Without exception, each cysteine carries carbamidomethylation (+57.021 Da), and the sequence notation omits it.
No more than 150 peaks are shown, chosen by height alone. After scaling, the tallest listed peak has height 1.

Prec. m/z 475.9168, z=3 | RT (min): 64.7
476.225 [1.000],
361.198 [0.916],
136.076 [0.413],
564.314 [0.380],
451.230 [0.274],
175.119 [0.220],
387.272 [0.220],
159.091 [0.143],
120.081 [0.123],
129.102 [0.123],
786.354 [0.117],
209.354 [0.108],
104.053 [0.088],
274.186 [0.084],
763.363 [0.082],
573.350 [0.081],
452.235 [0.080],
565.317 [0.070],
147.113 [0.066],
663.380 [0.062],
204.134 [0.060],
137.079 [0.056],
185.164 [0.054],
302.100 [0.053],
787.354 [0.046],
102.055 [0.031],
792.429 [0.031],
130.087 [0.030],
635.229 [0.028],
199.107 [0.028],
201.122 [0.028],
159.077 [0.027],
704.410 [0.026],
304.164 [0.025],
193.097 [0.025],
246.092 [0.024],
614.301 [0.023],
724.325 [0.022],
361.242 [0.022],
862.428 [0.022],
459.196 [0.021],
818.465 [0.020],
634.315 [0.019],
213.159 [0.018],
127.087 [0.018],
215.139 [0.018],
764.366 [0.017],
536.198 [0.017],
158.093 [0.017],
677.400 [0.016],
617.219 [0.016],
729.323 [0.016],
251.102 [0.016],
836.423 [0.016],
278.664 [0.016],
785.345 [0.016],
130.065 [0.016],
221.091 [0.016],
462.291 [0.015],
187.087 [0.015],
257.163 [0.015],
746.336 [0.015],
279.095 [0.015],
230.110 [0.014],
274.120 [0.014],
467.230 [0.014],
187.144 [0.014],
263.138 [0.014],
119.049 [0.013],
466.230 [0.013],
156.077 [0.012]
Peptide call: VKDYQEVIFER, very high
Mods: none
Precursor mass error: -1.0 ppm
Cleavages seen: 6 of 10
Species: Liquorilactobacillus hordei
Neutral mass: 1424.729 Da
Order not shown by the fragments: V1-Q5
Peak labels:
mz,ion
102.055,immonium E
120.081,immonium F
136.076,immonium Y
137.079,immonium Y M+1
158.093,y1-NH3
175.119,y1
304.164,y2
451.230,y3
452.235,y3 M+1
536.198,int. DYQE
564.314,y4
565.317,y4 M+1
634.315,b5
663.380,y5
746.336,b6-NH3
763.363,b6
764.366,b6 M+1
792.429,y6
862.428,b7

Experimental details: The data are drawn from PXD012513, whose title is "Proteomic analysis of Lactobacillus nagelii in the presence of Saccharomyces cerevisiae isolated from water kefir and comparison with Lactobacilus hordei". Sample details: organism: Liquorilactobacillus hordei; strain: TMW 1.1822; material: whole culture cells; treatment: none (single culture); time: 10 hour; medium: water kefir medium. Digestion was done with trypsin. The instrument was Q Exactive HF, and the fragmentation method was HCD.